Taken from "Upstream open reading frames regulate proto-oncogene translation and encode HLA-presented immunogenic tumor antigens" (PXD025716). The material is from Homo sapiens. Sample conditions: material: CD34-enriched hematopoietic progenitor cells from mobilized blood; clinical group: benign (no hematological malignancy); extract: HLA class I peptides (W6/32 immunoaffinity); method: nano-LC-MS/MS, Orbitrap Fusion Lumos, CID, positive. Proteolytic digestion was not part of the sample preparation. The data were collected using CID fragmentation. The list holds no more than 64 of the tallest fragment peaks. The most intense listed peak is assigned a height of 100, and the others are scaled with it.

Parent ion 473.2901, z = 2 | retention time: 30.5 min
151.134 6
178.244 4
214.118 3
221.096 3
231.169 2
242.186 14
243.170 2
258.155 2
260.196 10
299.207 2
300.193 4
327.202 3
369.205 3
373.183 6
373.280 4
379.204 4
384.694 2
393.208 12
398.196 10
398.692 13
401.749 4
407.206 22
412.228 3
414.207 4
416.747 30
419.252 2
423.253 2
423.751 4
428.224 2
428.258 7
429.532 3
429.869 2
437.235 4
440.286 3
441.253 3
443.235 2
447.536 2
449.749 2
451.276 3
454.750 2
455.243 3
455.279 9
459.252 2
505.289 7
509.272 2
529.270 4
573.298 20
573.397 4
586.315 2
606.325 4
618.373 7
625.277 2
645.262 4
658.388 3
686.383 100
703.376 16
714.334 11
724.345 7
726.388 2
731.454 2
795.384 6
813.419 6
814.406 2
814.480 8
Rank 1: TRDTVLKL
Probability: 90%
Lower-ranked matches: SERISLKL, 10%
The evidence is split between these peptides.
Mods: none
Elemental formula: C41H76N12O13
Theoretical neutral mass: 944.5655 Da
Error: +0.2 ppm
Share of listed intensity explained: 38%
Backbone bonds with an ion: 5 of 7
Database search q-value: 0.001
From protein: E3 ubiquitin-protein ligase HUWE1 (HUWE1, Q7Z6Z7)
Residues: 3615-3622
Protein's organism: Homo sapiens
Neutral mass: 944.566 Da
Order not shown by the fragments: T1-R2, T4-V5
Fragment assignments under the best match:
- 686.383: b6
- 573.298: b5
- 242.186: y2-18
- 260.196: y2
- 814.480: b7
- 373.183: b3
- 373.280: y3
- 573.397: y5
- 658.388: a6
- 258.155: b2
- 243.170: y2-17